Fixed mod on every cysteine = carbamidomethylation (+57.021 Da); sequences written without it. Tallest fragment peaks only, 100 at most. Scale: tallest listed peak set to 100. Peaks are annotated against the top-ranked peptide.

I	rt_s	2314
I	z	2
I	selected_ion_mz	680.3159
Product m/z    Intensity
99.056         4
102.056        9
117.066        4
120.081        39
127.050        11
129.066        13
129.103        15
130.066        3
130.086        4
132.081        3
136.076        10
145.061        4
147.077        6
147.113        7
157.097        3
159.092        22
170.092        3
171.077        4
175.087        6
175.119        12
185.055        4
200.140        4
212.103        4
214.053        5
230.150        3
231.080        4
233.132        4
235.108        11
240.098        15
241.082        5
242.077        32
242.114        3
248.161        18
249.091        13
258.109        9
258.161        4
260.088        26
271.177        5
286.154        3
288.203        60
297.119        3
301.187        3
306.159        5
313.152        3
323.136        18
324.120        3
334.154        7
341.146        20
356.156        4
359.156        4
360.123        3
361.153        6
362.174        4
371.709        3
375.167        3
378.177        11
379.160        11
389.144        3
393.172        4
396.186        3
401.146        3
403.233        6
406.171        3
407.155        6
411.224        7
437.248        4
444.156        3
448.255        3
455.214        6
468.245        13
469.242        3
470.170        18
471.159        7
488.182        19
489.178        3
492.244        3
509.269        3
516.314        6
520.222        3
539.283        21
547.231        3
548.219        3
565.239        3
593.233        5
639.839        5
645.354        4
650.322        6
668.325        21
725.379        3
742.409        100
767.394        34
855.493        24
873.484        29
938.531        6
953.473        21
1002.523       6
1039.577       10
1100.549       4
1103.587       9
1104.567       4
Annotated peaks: y1 147.11, y2 248.16, y3 411.22, y4 468.25, y5 539.28, y6 668.33, y7 767.39, y8 953.47, y9 1100.55, b2 145.06, b3 260.09, b4 407.16, b5 593.23, y1-H2O 129.10, y1-NH3 130.09, y2-H2O 230.15, b2-H2O 127.05, b3-H2O 242.08, b4-H2O 389.14, a2 117.07, a4 379.16, a5 565.24, internal-EAG-H2O 240.10, internal-EAG 258.11, imm. E 102.06, imm. F 120.08, imm. Y 136.08, imm. W 159.09
Proposed sequence: GSDFWVEAGYTK
How sure: 99%
Modifications: none
Chemical formula: C63H86N14O20
Error: +2.2 ppm
Share of listed intensity explained: 39%
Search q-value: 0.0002

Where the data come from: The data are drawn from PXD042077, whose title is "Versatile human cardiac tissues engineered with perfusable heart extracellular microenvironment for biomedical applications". The sample analysed here came from Sus scrofa domesticus. Sample details: material: decellularized heart extracellular matrix hydrogel. Proteins were cut into peptides with trypsin. Spectra were acquired by HCD fragmentation; the instrument was Q Exactive HF.